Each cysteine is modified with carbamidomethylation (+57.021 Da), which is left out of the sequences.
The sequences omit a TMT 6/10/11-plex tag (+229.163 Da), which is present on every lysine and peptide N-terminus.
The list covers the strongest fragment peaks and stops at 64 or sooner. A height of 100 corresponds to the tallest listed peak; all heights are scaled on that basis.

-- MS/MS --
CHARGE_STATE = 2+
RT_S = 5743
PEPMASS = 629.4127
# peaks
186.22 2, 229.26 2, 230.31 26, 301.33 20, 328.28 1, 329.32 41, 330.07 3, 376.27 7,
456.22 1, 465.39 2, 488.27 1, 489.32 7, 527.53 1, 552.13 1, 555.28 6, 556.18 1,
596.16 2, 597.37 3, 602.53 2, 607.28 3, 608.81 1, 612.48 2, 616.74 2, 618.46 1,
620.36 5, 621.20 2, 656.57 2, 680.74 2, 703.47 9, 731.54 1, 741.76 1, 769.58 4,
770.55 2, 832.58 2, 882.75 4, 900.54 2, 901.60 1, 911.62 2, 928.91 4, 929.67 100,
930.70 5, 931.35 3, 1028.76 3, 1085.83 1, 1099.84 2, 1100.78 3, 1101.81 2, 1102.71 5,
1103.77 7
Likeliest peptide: VPETILK
Reliability: 99%
Calculated mass: 1256.8110 Da
Error: -0.1 ppm
Intensity explained: 67%
Source protein: 60S ribosomal protein L7 (PAPYR_6524, A0ABQ8UI34)
Organism: Paratrimastix pyriformis
Order taken from the database: P2-E3
Peak annotations: y_1 = 376.27; y_2 = 489.32; y_3 = 602.53; y_4 = 703.47; y_6 = 929.67; b_1 = 329.32; b_3 = 555.28; b_5 = 769.58; b_6 = 882.75; a_1 = 301.33; b_3 iso1 = 556.18; b_5 iso1 = 770.55; y_6 iso1 = 930.70

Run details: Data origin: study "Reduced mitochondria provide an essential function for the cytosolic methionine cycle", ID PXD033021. The sample originates from Paratrimastix pyriformis. Sample conditions: material: cells; tmt channels: differential centrifugation subcellular fractions (LOPIT). Proteolysis was carried out with trypsin. The fragmentation method was CID, and the measurements were made on Orbitrap Fusion. Fragment m/z values are accurate only to about 0.5.